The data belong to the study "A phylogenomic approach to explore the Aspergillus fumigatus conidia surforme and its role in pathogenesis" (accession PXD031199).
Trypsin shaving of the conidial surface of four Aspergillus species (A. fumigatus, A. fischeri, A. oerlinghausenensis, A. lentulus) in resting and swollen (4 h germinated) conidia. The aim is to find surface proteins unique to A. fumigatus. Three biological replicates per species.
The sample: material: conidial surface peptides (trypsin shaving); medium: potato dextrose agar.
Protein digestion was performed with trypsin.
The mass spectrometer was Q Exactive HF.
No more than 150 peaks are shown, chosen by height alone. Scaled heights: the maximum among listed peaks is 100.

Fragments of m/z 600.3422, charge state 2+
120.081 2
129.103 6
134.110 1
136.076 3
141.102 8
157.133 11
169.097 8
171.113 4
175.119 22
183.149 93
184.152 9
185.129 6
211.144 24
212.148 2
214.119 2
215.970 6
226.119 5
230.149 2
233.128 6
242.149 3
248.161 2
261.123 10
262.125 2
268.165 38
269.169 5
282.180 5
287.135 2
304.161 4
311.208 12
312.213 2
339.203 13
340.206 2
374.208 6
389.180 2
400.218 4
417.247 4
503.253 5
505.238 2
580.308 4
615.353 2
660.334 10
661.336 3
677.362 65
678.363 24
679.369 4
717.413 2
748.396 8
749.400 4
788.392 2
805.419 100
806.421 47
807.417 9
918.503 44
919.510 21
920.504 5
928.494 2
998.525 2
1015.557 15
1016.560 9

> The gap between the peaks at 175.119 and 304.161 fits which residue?
Peak-to-peak difference 129.042; matches glutamate (E), residue mass 129.043.

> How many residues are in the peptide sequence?
The peptide is 11 residues long.

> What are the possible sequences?
LAPLGAPYIER [secure]

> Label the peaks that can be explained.
136.076 immonium Y
141.102 internal AP-CO
157.133 a2
169.097 internal AP
171.113 internal LG
175.119 y1
183.149 internal PL-CO
184.152 internal PL-CO 13C
185.129 b2
211.144 internal PL
212.148 internal PL 13C
226.119 internal GAP
233.128 internal PY-CO
242.149 internal LGA
261.123 internal PY
262.125 internal PY 13C
268.165 internal PLG
269.169 internal PLG 13C
282.180 b3
287.135 y2-NH3
304.161 y2
339.203 internal APLG
340.206 internal APLG 13C
374.208 internal PYI
389.180 internal GAPY
400.218 y3-NH3
417.247 y3
503.253 internal PYIE
580.308 y4
660.334 y5-NH3
661.336 y5-NH3 13C
677.362 y5
678.363 y5 13C
679.369 y5 13C2
748.396 y6
749.400 y6 13C
788.392 y7-NH3
805.419 y7
806.421 y7 13C
918.503 y8
919.510 y8 13C
998.525 y9-NH3
1015.557 y9
1016.560 y9 13C

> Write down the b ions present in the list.
b2 and b3.